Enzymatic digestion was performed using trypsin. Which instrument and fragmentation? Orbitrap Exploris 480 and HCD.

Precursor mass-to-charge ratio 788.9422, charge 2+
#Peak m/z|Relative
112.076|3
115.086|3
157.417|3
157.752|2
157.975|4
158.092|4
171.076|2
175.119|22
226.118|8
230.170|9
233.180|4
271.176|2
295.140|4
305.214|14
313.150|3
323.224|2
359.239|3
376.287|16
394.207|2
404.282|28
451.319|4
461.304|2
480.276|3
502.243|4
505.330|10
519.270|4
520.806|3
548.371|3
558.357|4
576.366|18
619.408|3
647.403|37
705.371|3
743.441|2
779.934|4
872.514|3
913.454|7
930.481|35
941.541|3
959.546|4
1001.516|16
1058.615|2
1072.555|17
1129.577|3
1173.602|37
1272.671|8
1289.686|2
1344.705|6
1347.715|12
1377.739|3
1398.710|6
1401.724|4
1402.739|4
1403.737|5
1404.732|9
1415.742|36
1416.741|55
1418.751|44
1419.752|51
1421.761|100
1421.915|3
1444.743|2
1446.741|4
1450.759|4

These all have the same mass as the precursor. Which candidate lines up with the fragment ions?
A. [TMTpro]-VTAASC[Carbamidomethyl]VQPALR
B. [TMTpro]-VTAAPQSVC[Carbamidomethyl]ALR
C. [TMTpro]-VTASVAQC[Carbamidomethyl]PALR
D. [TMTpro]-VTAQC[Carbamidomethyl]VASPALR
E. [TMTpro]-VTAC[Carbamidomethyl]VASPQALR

Final answer: B, [TMTpro]-VTAAPQSVC[Carbamidomethyl]ALR. Matches among the b and y ions: 11 for A, 16 for B, 9 for C, 9 for D and 9 for E.

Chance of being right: 99%
Assigned peaks: 158.09 -> y1-NH3; 175.12 -> y1; 226.12 -> int(PQ); 271.18 -> y2-NH3; 295.14 -> int(PQS-H2O); 305.21 -> cleaved tag; 313.15 -> int(PQS); 359.24 -> y3; 376.29 -> a1; 404.28 -> b1; 502.24 -> y4-NH3; 505.33 -> b2; 519.27 -> y4; 548.37 -> a3; 558.36 -> b3-H2O; 576.37 -> b3; 619.41 -> a4; 647.40 -> b4; 705.37 -> y6; 779.93 -> precursor-H2O^2; 872.51 -> b6; 913.45 -> y8-NH3; 930.48 -> y8; 941.54 -> b7-H2O; 959.55 -> b7; 1001.52 -> y9; 1058.62 -> b8; 1072.56 -> y10; 1173.60 -> y11; 1289.69 -> b10